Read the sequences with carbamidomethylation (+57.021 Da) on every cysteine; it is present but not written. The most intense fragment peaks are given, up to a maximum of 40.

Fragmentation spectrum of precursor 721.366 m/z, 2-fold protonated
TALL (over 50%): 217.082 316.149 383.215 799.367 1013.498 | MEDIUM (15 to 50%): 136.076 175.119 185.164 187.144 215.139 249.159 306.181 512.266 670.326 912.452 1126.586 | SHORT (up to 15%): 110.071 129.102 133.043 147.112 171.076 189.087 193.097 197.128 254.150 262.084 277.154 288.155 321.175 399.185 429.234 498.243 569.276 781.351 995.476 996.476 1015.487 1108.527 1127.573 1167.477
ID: TDVITIETADHAR
Confidence: secure, 99%
Source protein: Major vault protein (MVP, Q14764) | Residues: 524-536 | Organism: Homo sapiens | Measured neutral mass: 1440.717 Da | Order not shown by the fragments: T1-D2, H11-A12
Fragment ions: 110.07 -> Imm-H | 175.12 -> y_1 | 187.14 -> internal IT-CO | 189.09 -> a_2 | 197.13 -> internal IT-H2O | 215.14 -> internal IT | 217.08 -> b_2 | 288.16 -> a_3 | 316.15 -> b_3 | 383.22 -> y_3 | 429.23 -> b_4 | 498.24 -> y_4 | 512.27 -> b_5-H2O | 569.28 -> y_5 | 670.33 -> y_6 | 781.35 -> y_7-H2O | 799.37 -> y_7 | 912.45 -> y_8 | 996.48 -> y_9-NH3 | 1013.50 -> y_9 | 1126.59 -> y_10

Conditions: The sample was taken from Homo sapiens. Recorded for this sample: material: lung tissue; clinical group: adjacent non-tumor lung; method: label-free LC-MS/MS, Q Exactive, basic reversed-phase fractionation; fraction: bRPLC fraction 02. Peptides were fragmented with HCD.